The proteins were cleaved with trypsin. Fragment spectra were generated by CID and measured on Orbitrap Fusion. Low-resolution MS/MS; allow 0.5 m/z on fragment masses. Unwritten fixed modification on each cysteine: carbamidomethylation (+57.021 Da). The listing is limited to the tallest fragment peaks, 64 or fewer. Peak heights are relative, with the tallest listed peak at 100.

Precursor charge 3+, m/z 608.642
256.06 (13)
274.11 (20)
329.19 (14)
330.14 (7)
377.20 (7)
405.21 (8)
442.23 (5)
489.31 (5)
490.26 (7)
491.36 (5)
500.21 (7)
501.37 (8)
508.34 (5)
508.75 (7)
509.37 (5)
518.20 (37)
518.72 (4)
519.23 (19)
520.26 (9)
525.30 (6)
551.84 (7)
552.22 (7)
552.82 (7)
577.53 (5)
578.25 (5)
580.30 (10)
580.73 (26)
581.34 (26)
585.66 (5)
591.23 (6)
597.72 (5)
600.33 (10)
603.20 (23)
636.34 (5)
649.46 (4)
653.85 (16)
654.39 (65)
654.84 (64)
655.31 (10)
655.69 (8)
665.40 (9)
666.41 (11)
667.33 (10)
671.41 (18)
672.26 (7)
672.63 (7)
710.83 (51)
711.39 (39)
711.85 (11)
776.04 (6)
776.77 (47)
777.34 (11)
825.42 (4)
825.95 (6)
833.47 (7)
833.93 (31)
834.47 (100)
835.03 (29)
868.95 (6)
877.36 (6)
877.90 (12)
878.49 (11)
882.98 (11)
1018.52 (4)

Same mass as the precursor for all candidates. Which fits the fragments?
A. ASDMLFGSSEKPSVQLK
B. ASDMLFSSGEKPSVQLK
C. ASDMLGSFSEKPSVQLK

A - ASDMLFGSSEKPSVQLK. Matches among the b and y ions: 14 for A, 12 for B and 12 for C.

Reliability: 0.99
Fragment ions: {"710.83": "y13++", "518.20": "b5", "833.93": "y15++", "580.73": "y11++", "274.11": "b3", "671.41": "y6", "653.85": "y12++", "256.06": "b3-H2O", "665.40": "b6", "405.21": "b4 or b8++", "500.21": "b5-H2O", "672.26": "y6 isotope", "551.84": "y10++", "776.04": "y14++", "508.34": "y9++", "577.53": "b11++"}